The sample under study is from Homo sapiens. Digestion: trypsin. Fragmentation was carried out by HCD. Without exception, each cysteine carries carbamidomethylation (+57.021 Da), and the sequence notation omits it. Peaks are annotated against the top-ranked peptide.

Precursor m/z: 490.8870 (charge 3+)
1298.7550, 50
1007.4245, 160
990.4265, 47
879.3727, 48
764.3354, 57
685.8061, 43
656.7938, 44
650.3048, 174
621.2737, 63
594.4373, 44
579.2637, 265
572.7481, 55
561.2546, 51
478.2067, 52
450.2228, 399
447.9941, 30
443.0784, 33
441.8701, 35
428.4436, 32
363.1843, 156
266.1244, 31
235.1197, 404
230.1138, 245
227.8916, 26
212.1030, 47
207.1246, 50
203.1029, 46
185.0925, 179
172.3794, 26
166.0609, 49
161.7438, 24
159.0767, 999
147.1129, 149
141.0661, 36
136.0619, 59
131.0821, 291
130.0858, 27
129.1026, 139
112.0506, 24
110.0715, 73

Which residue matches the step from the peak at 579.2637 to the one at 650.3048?
The spacing of 71.0411 matches alanine (A), whose residue mass is 71.0371.

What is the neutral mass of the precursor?
1469.639 Da = 3 × (m/z − 1.00728).

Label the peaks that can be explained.
147.1129 y1 +K | 363.1843 y3 +SE | 450.2228 y4 +S | 579.2637 y5 +E | 650.3048 y6 +A | 879.3727 y8 +DN | 1007.4245 y9 +Q | 572.7481 y10(2+) +H | 621.2737 y11(2+) +P | 656.7938 y12(2+) +A | 159.0767 b2 +TG | 230.1138 b3 +A | 129.1026 y1-H2O | 130.0858 y1-NH3 | 561.2546 y5-H2O | 141.0661 b2-H2O | 212.1030 b3-H2O | 131.0821 a2 | 207.1246 internal PH-CO | 235.1197 internal PH | 266.1244 internal HQ | 478.2067 internal PHQD | 110.0715 imm H

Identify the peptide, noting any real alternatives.
1) TGAPHQDNAESSEK	99%

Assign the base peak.
mz=159.0767; ion=b2; description=the first 2 residues (TG), charge 1+